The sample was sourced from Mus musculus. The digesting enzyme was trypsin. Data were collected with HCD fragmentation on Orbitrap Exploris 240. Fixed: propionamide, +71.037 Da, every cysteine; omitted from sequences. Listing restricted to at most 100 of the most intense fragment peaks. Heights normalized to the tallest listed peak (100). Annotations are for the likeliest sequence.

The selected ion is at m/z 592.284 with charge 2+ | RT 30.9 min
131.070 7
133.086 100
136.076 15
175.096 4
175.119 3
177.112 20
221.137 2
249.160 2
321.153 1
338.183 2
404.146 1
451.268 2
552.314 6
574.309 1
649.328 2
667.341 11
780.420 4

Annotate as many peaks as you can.
136.076 → imm(Y)
175.119 → y1
321.153 → y2-NH3
338.183 → y2
404.146 → b3
451.268 → y3
552.314 → y4
649.328 → y5-H2O
667.341 → y5
780.420 → y6

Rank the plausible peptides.
(pyro)-QEYLDTLYR, probability 0.99

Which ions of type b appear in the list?
b3.

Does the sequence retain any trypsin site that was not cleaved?
None.